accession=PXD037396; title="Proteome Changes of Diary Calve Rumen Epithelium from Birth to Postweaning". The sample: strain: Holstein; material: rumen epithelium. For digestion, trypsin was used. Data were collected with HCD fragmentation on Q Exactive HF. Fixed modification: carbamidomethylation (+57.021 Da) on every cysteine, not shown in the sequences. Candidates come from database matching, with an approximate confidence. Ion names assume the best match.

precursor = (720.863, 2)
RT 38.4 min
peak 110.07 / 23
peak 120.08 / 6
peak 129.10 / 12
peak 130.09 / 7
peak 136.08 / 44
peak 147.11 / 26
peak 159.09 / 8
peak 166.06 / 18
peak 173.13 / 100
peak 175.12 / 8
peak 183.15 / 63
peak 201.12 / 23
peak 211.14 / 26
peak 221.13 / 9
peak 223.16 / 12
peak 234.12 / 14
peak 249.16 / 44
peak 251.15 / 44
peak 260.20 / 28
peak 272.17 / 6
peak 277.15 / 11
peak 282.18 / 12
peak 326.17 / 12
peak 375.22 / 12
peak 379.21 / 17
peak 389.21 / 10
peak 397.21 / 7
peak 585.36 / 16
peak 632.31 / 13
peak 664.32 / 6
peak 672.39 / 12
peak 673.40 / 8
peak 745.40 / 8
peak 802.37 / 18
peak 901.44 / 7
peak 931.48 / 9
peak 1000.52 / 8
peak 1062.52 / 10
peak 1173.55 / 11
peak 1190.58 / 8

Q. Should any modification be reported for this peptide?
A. No modification to report.

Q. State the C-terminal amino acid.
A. That is lysine (K).

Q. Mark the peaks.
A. 147.11 = y1 +K | 389.21 = y3 +NQ | 632.31 = y5 +GW | 745.40 = y6 +L | 931.48 = y7 +W | 1062.52 = y8 +M | 1190.58 = y9 +Q | 664.32 = y10++ +H | 251.15 = b2 +LH | 379.21 = b3 +Q | 129.10 = y1-H2O | 130.09 = y1-NH3 | 1173.55 = y9-NH3 | 223.16 = a2 | 110.07 = immonium H | 159.09 = immonium W

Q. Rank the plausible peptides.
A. LHQMWLGWNQK (99%)

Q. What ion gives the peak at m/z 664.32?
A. At m/z 664.32 the ion is y10++, which denotes the last 10 residues (HQMWLGWNQK), charge 2+.

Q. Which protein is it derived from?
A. Perilipin (PLIN3, Q3SX32), residues 301 to 311.

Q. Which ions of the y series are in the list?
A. y1, y3, y5, y6, y7, y8, y9 and y10.

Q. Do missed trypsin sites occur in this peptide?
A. None were missed.